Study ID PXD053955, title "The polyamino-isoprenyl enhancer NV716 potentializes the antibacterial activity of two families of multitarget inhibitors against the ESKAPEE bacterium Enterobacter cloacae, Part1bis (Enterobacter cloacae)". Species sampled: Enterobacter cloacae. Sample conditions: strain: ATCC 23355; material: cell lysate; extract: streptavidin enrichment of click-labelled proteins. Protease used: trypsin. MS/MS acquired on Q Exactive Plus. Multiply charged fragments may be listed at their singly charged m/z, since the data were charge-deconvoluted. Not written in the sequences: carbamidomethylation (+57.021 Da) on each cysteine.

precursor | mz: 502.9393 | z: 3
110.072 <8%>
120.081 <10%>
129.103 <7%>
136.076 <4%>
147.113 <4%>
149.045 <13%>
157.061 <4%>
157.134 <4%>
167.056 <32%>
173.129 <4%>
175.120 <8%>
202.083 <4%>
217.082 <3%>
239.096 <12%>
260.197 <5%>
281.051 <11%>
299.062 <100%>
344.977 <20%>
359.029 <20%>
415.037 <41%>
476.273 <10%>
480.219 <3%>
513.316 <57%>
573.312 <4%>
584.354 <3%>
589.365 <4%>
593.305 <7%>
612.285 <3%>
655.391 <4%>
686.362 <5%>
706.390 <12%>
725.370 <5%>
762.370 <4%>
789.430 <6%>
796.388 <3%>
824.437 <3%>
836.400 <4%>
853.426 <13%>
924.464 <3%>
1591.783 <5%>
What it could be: {"NDNLLLVLDNAHR": "highly likely, 90%"}
Molecular formula: C64H107N21O21; Mass error: +0.7 ppm; Explained intensity: 7%; Cleavages seen: 4 of 12; Protein: SEC-C domain-containing protein (HWQ14_16325, A0A7H8UI14); Taxon: Enterobacter cloacae; Neutral mass: 1505.796 Da
Peak annotations:
ion	m/z
imm. H	110.072
y1	175.120
y6	725.370
a2	202.083
y5	612.285
y7	824.437